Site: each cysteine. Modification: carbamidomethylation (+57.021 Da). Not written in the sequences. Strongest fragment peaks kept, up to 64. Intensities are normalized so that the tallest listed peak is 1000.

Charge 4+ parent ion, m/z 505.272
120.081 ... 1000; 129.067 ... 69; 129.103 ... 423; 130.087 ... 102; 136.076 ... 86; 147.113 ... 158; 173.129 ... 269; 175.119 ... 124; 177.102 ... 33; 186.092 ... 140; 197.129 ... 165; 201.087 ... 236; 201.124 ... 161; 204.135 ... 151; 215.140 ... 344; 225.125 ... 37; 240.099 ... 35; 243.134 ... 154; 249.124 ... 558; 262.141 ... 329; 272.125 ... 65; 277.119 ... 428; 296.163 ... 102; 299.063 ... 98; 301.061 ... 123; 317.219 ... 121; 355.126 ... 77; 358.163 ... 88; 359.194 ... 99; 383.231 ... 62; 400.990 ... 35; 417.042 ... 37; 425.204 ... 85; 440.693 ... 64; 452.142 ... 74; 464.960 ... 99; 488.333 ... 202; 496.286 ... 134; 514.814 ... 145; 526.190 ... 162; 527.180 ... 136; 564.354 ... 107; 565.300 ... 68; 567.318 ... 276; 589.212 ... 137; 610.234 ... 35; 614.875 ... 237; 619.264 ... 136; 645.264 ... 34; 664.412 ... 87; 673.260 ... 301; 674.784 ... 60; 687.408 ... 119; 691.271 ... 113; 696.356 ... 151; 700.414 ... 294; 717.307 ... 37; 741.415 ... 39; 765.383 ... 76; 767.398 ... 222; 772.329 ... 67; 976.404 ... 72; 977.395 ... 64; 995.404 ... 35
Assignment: QGADDGFVTVSLKPDKGKR 90%
Mods: none | Molecular formula: C87H144N26O29 | Intensity explained: 32% | Backbone bonds with an ion: 7 of 18 | Protein match: TBC1 domain family member 9 (TBC1D9, Q6ZT07) | Residues the ladder does not order: Q1-F7, S11-K13, P14-D15, K16-K18
Peak identities: 175.119 y1; 488.333 y4; 700.414 y6; 514.814 y9++; 564.354 y10++; 614.875 y11++; 664.412 y12++; 691.271 b7; 240.099 b3-NH3; 355.126 b4-NH3; 526.190 b6-H2O; 527.180 b6-NH3; 673.260 b7-H2O; 772.329 b8-H2O; 120.081 Imm-F

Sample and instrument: The analysed material came from Homo sapiens. Protein cleavage by trypsin. Fragment ions were generated by HCD.